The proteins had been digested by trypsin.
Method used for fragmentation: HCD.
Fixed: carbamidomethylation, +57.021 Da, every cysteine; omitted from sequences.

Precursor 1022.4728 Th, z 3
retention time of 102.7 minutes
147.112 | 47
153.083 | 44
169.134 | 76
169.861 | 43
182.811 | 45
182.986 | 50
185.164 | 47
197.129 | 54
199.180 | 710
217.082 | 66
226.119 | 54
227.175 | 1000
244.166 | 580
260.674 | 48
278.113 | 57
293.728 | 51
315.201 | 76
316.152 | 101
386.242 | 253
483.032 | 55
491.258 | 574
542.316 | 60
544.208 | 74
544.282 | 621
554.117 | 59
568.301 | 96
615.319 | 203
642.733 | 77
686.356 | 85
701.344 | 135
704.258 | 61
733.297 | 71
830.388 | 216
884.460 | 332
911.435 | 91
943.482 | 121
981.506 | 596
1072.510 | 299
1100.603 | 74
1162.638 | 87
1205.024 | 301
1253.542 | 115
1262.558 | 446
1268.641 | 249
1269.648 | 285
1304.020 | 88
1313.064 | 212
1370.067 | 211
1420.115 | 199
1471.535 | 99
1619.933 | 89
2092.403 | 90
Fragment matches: 147.112 (y1); 244.166 (y2); 315.201 (y3); 386.242 (y4); 701.344 (y7); 830.388 (y8); 943.482 (y9); 1072.510 (y10); 1262.558 (y24²⁺); 1313.064 (y25²⁺); 1420.115 (y27²⁺); 227.175 (b2); 542.316 (b5); 1253.542 (y24-H2O²⁺); 199.180 (a2); 217.082 (int. DT); 316.152 (int. VDT)
First choice: LLVDTNGNNGEDHEGTEPTEIEAEDAAPK
Certainty: fairly confident, 90%
PTMs: none
Theoretical neutral mass: 3064.3745 Da
Cleavages seen: 11 of 28
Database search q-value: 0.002
Organism: Bdellovibrio bacteriovorus
Stretches of unproven order: V3-D4, N6-T19, A23-D25